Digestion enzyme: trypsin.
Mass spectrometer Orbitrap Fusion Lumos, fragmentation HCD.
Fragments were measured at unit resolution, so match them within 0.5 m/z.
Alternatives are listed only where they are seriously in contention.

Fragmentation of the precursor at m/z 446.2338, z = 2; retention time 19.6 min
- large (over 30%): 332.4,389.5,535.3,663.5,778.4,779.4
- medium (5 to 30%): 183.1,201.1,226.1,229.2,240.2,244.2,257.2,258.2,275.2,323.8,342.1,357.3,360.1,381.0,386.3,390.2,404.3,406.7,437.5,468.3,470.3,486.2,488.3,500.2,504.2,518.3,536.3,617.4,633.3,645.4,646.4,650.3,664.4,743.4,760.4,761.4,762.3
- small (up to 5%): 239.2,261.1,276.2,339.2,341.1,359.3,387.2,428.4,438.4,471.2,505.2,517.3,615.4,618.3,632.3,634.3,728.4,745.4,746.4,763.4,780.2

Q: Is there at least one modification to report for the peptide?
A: None.

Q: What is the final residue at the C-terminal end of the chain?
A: K, that is, lysine.

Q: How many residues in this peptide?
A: The peptide has 7 residues.

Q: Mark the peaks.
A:
| m/z | ion |
|---|---|
| 275.2 | y2+ |
| 404.3 | y3+ |
| 535.3 | y4+ |
| 663.5 | y5+ |
| 332.4 | y5++ |
| 778.4 | y6+ |
| 389.5 | y6++ |
| 229.2 | b2+ |
| 357.3 | b3+ |
| 488.3 | b4+ |
| 617.4 | b5+ |
| 745.4 | b6+ |
| 257.2 | y2-H2O+ |
| 258.2 | y2-NH3+ |
| 386.3 | y3-H2O+ |
| 517.3 | y4-H2O+ |
| 518.3 | y4-NH3+ |
| 645.4 | y5-H2O+ |
| 646.4 | y5-NH3+ |
| 760.4 | y6-H2O+ |
| 761.4 | y6-NH3+ |
| 339.2 | b3-H2O+ |
| 470.3 | b4-H2O+ |
| 728.4 | b6-NH3+ |
| 201.1 | a2+ |
| 437.5 | precursor-H2O++ |
| 536.3 | y4+ 13C |
| 618.3 | b5+ 13C |
| 664.4 | y5+ 13C |
| 762.3 | y6-NH3+ 13C |
| 779.4 | y6+ 13C |

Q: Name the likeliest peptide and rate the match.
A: LDKMEQK, probability 99%

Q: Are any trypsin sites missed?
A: Total missed: 1 (after K3).

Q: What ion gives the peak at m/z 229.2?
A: The peak at m/z 229.2 is b2+: the first 2 residues (LD), charge 1+.

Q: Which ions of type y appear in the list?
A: y2, y3, y4, y5 and y6.